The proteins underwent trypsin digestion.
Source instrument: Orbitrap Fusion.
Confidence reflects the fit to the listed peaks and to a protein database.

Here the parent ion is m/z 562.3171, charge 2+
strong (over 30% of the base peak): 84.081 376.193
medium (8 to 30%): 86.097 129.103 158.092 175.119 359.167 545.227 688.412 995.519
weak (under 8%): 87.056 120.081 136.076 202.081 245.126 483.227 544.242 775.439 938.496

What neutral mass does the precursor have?
It comes to 1122.620 Da, via (m/z − 1.00728) × 2.

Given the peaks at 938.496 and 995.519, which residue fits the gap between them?
A difference of 57.023 is observed; it matches glycine (G), residue mass 57.021.

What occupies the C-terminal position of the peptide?
Arginine, written R.

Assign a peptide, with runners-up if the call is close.
KGYSPIGFVR 99%

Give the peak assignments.
Imm-K-NH3 (84.081) | y1 (175.119) | y9 (995.519) | Imm-L/I (86.097) | y6 (688.412) | y1-NH3 (158.092) | Imm-F (120.081) | y8 (938.496) | y7 (775.439) | Imm-Y (136.076)

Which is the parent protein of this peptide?
Elongation factor Tu, chloroplastic (CHLRE_12g498600v5, A0A2K3D3E1), residues 413 to 422; the same sequence is also encoded elsewhere (other genes: 1).

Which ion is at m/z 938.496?
m/z 938.496 represents y8, namely the last 8 residues (YSPIGFVR), charge 1+.

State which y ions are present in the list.
y1, y6, y7, y8 and y9.

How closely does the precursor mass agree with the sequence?
Calculated m/z: 562.3166; error: +0.9 ppm.